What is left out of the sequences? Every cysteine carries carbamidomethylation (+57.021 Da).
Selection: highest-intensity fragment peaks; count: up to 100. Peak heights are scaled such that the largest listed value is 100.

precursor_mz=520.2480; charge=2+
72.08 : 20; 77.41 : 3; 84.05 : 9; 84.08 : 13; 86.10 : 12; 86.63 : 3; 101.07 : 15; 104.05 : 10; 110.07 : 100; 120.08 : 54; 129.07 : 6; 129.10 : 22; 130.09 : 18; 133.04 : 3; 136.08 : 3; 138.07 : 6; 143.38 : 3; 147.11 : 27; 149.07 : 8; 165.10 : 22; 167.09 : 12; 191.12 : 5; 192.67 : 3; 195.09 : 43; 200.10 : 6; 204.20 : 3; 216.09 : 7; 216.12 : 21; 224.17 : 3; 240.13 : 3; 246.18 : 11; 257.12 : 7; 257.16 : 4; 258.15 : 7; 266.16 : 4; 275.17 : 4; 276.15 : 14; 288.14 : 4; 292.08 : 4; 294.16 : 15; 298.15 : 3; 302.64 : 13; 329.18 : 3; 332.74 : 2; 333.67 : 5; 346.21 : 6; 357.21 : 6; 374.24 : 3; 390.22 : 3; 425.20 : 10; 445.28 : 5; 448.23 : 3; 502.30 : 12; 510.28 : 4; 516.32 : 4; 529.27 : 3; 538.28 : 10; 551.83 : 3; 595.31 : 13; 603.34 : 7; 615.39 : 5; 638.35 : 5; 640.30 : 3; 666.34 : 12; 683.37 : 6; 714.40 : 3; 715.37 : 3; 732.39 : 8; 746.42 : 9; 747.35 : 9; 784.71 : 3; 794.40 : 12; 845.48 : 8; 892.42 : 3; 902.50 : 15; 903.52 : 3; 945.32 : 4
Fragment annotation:
| m/z | ion |
|---|---|
| 84.05 | imm E-H2O |
| 84.08 | imm K-NH3 |
| 86.10 | imm L/I |
| 101.07 | imm Q |
| 120.08 | imm F |
| 129.10 | y1-H2O |
| 130.09 | y1-NH3 |
| 133.04 | imm C(cam) |
| 147.11 | y1 |
| 257.16 | y2-H2O |
| 258.15 | y2-NH3 |
| 275.17 | y2 |
| 329.18 | y3-NH3 |
| 346.21 | y3 |
| 516.32 | y5 |
| 603.34 | y6 |
| 732.39 | y7 |
| 892.42 | y8 |
Candidates, best first:
1. FCESGLAQK: 99%
Mods: only the fixed ones | Calculated mass: 1038.4804 Da | Precursor error: +1.0 ppm | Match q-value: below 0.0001 | Protein: UTP--glucose-1-phosphate uridylyltransferase (EmuJ_000843500, A0A068Y7S5) | Residues: 230-238 | Taxon: Echinococcus multilocularis | Order not fixed by the main ion series: G5-L6
Likely also present: HGVMIGAQVK (2+), giving b2 195.09, y2 246.18, b3 294.16, y3 374.24, b4 425.20, y4 445.28, y5 502.30, b5 538.28, b7 666.34, y7 746.42, b8 794.40

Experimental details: Species: Echinococcus multilocularis. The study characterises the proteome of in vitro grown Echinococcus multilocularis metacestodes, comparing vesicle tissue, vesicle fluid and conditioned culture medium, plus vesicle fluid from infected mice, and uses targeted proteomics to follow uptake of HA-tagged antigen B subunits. Conditions of this sample: material: metacestode vesicle tissue; method: nanoLC C18, Q Exactive, data-dependent label-free. Digest: trypsin. Fragmentation technique: HCD.